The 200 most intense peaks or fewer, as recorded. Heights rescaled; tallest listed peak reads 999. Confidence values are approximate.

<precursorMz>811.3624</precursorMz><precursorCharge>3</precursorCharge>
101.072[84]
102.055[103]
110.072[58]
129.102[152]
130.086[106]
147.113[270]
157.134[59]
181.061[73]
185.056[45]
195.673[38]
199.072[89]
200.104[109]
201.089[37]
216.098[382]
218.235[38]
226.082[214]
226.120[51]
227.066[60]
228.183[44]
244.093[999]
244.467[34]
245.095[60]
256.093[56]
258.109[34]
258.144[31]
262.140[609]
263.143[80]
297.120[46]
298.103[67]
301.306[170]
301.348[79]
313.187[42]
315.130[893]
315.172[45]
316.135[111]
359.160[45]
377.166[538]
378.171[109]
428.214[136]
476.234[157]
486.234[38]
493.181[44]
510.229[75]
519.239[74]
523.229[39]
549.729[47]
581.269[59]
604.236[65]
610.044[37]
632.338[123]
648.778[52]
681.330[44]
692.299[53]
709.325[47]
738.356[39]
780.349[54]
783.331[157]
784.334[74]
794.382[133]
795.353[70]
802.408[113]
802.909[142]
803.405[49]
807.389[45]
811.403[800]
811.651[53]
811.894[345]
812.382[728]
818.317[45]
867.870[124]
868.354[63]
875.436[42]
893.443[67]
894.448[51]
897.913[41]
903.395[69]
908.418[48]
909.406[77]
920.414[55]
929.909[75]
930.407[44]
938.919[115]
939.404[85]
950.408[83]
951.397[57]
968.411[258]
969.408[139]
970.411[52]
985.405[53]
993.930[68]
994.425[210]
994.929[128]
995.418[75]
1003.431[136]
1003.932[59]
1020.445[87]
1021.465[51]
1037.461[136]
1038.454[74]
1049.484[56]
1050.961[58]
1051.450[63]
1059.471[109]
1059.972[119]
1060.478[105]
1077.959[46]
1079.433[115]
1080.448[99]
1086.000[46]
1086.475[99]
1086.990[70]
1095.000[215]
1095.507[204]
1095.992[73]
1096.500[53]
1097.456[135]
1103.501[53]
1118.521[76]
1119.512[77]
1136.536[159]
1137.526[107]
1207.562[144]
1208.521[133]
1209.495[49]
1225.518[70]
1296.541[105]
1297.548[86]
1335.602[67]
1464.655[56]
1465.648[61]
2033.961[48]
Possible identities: {"NEAIQAAHDSVAQEGQC[Trioxidation]RVDDK": 0.90}
PTMs: trioxidation on C17 | Error: -0.7 ppm | Intensity explained: 64% | Protein match: Ubiquitin carboxyl-terminal hydrolase isozyme L1 (Uchl1, Q9R0P9)
Explained peaks: 101.072 -> imm. Q; 102.055 -> imm. E; 110.072 -> imm. H; 129.102 -> y1-H2O; 130.086 -> y1-NH3; 147.113 -> y1; 200.104 -> int QA; 201.089 -> int EA; 216.098 -> a2; 226.082 -> b2-H2O; 227.066 -> b2-NH3; 244.093 -> b2; 245.095 -> b2 isotope; 258.109 -> int QE; 258.144 -> int SVA; 262.140 -> y2; 263.143 -> y2 isotope; 297.120 -> b3-H2O; 298.103 -> b3-NH3; 313.187 -> int AIQ; 315.130 -> b3; 316.135 -> b3 isotope; 359.160 -> y3-H2O; 377.166 -> y3; 378.171 -> y3 isotope; 428.214 -> b4; 476.234 -> y4; 486.234 -> int RVDD; 493.181 -> int GQC[Trioxidation]R; 510.229 -> b10-H2O 2+; 519.239 -> b10 2+; 632.338 -> y5; 648.778 -> y11 2+; 681.330 -> b7-NH3; 783.331 -> y6; 784.334 -> y6 isotope; 867.870 -> y15 2+; 903.395 -> y16 2+; 929.909 -> y17-H2O 2+; 930.407 -> y17-H2O 2+ isotope; 938.919 -> y17 2+; 950.408 -> y8-H2O; 951.397 -> y8-NH3; 968.411 -> y8; 969.408 -> y8 isotope; 970.411 -> y8 2nd isotope; 993.930 -> y18-H2O 2+; 994.425 -> y18-NH3 2+; 994.929 -> y18-NH3 2+ isotope; 1020.445 -> b10-NH3; 1037.461 -> b10; 1050.961 -> y19-NH3 2+; 1059.471 -> y19 2+; 1059.972 -> y19 2+ isotope; 1060.478 -> y19 2+ 2nd isotope; 1079.433 -> y9-H2O; 1086.000 -> y20-H2O 2+; 1086.475 -> y20-NH3 2+; 1095.000 -> y20 2+; 1095.507 -> y20 2+ isotope; 1097.456 -> y9; 1118.521 -> b11-H2O; 1119.512 -> b11-NH3; 1136.536 -> b11; 1207.562 -> b12; 1225.518 -> y10; 1296.541 -> y11; 1297.548 -> y11 isotope; 1464.655 -> b14; 1465.648 -> b14 isotope

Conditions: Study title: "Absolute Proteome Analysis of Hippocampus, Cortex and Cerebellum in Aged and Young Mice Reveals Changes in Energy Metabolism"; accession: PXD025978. Sample species: Mus musculus. Proteins were subjected to digestion with trypsin. Measured on Q Exactive HF (HCD).